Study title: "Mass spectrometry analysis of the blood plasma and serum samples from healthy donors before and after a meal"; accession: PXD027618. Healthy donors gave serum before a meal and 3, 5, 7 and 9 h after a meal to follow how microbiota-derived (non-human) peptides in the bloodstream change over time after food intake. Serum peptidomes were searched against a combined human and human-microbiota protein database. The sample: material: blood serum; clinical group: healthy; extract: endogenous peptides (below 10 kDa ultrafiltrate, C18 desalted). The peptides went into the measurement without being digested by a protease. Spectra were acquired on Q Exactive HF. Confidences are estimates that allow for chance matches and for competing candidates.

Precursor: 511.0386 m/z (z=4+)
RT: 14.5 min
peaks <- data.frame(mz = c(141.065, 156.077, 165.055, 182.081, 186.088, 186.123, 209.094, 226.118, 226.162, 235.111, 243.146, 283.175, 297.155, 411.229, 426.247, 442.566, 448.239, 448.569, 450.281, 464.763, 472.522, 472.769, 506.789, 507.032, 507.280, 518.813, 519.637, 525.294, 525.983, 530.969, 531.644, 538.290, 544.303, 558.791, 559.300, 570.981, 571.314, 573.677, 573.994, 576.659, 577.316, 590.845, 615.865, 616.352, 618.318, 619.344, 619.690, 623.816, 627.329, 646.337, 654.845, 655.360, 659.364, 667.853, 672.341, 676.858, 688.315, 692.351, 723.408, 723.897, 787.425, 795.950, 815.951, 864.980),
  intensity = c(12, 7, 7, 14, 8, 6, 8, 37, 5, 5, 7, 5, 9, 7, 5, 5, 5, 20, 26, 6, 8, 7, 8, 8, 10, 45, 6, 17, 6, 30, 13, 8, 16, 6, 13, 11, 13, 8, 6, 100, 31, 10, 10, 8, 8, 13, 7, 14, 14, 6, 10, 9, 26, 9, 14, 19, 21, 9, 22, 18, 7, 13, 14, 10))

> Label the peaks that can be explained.
  156.077 y1
  518.813 y8^2
  659.364 y11^2
  723.408 y12^2
  525.294 y13^3
  576.659 y15^3
  619.344 y16^3
  186.088 b2
  411.229 b4
  815.951 b15^2
  544.303 b15^3
  577.316 b16^3
  297.155 b3-NH3
  226.118 b5-NH3^2
  506.789 p-NH3^4
  186.123 GK internal
  243.146 NK internal
  283.175 KPG internal

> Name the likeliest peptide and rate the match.
ANKPGKQSGHPKFPRVRH
P(correct): 0.99

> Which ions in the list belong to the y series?
y1, y8, y11, y12, y13, y15 and y16.